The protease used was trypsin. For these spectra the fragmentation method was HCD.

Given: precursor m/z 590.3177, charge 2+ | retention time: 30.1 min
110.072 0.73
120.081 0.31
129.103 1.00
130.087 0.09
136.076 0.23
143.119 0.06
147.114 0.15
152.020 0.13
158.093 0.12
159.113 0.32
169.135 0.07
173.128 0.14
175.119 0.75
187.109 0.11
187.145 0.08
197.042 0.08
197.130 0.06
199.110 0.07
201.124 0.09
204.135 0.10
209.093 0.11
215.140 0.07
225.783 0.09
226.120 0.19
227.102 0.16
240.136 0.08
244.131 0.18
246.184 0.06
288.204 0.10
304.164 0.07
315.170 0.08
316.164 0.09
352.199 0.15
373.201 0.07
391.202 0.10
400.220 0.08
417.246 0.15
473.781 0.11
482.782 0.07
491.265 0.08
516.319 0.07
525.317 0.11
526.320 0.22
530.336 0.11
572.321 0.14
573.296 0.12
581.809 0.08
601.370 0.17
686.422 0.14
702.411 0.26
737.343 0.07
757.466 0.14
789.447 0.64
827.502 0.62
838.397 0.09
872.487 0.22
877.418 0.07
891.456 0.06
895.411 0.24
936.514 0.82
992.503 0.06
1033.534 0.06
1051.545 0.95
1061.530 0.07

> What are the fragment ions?
175.119 → y1 +R
304.164 → y2 +E
417.246 → y3 +L
530.336 → y4 +I
601.370 → y5 +A
702.411 → y6 +T
789.447 → y7 +S
936.514 → y8 +F
1051.545 → y9 +D
244.131 → b2 +KD
391.202 → b3 +F
158.093 → y1-NH3
400.220 → y3-NH3
1033.534 → y9-H2O
226.120 → b2-H2O
227.102 → b2-NH3
373.201 → b7-H2O(2+)
581.809 → prec-NH3(2+)
120.081 → Imm-F

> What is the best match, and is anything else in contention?
KDFSTAILER
Match probability: 0.90